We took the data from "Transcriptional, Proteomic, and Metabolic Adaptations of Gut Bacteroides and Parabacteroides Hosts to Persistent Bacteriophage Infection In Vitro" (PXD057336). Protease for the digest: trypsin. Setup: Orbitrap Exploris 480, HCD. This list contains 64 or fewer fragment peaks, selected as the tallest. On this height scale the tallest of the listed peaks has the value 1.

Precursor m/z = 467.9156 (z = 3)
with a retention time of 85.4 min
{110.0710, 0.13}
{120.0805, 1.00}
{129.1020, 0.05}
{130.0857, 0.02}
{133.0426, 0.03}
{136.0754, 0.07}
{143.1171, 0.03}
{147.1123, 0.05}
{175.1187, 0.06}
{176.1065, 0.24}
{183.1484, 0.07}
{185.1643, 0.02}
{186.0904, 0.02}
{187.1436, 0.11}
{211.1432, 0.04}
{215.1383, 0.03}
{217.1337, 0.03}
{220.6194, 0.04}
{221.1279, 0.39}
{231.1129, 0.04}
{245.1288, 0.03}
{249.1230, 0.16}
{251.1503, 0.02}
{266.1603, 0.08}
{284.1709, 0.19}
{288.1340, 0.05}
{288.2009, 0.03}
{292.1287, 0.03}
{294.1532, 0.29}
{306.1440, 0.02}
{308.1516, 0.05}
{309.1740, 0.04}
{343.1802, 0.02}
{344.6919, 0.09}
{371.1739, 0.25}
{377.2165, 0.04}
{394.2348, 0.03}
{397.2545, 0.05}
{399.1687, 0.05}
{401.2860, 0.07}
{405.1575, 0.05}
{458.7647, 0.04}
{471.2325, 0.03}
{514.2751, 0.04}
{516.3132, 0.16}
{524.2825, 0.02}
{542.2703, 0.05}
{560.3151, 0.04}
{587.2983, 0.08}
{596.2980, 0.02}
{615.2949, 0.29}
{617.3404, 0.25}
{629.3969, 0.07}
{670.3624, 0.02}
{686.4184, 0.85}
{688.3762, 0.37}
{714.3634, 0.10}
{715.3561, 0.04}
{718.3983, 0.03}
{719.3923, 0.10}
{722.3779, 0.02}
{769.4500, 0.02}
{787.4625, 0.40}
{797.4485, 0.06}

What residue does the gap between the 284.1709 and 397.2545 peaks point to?
Gap 113.0836: leucine or isoleucine (L/I), residue mass 113.0841.

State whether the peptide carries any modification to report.
Yes - carbamidomethylation on C3.

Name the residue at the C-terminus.
Lysine, written K.

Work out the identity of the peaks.
110.0710 is Imm-H, 120.0805 is Imm-F, 129.1020 is y1-H2O, 130.0857 is y1-NH3, 133.0426 is Imm-C(cam), 136.0754 is Imm-Y, 147.1123 is y1, 183.1484 is a2, 211.1432 is b2, 217.1337 is PF-CO internal, 245.1288 is PF internal, 251.1503 is IH internal, 266.1603 is y2-H2O, 284.1709 is y2, 292.1287 is AGY internal, 309.1740 is y5 2+, 343.1802 is a3, 344.6919 is y6 2+, 371.1739 is b3, 397.2545 is y3, 405.1575 is C(+57.02)PF internal, 471.2325 is GYIH internal, 560.3151 is y4, 587.2983 is a5, 596.2980 is y10 2+, 615.2949 is b5, 617.3404 is y5, 688.3762 is y6, 714.3634 is b6

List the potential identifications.
- PLC(+57.02)PFVAGYIHK, 99%

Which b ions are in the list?
b2, b3, b5 and b6.